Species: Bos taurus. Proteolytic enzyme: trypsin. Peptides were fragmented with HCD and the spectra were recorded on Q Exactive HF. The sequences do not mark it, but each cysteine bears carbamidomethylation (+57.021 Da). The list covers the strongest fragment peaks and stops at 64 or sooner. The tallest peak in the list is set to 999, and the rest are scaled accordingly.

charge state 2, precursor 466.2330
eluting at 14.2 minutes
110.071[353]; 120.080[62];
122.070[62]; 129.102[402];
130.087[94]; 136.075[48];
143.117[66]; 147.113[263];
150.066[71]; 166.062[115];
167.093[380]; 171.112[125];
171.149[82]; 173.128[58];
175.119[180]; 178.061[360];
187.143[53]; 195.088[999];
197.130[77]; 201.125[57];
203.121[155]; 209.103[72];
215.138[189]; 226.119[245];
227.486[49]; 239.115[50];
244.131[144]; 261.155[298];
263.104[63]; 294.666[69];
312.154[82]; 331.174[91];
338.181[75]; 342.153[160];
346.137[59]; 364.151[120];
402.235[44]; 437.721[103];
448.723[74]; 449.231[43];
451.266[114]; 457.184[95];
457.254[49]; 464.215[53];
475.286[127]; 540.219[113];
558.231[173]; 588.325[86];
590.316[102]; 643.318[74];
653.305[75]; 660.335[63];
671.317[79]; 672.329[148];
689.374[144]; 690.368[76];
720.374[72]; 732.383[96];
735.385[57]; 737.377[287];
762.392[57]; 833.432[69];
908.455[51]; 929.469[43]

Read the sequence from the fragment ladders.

The precursor appears at m/z 466.2330 with charge 2+; its neutral mass is 930.451 Da.

y series from the C-terminal end, starting value H2O + H+ (19.018):
y1 147.113: +128.095 = K
y2 261.155: +114.042 = N
y4 475.286: +214.131 = maybe L/I + T; order not shown
y5 590.316: +115.030 = D
y6 737.377: +147.061 = F
Final y -> MH+: 194.08 = maybe G + H; order not shown

b ladder (N-terminus first), start = proton (1.007):
b2 195.088: +194.081 = maybe G + H; order not shown
b3 342.153: +147.065 = F
b4 457.184: +115.031 = D
b5 558.231: +101.047 = T
b6 671.317: +113.086 = L/I
From the final b ion to the whole peptide (MH+ minus water): 242.13 = maybe E + L/I, or K + N; order not shown

Partial sequence: <gap 194.081>FDTLNK. L stands for leucine or isoleucine, which have the same mass.

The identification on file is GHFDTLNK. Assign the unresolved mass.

GH weighs 194.080, for the gap of 194.081.
Its calculated mass is 930.456 Da, and the precursor gives 930.451.

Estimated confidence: high
Annotated peaks:
147.113: y1
261.155: y2
475.286: y4
590.316: y5
737.377: y6
437.721: y7++
195.088: b2
342.153: b3
457.184: b4
558.231: b5
671.317: b6
129.102: y1-H2O
130.087: y1-NH3
244.131: y2-NH3
540.219: b5-H2O
653.305: b6-H2O
167.093: a2
643.318: a6
187.143: TL-CO internal
197.130: TL-H2O internal
215.138: TL internal
263.104: FD internal
346.137: FDT-H2O internal
364.151: FDT internal
110.071: Imm-H
120.080: Imm-F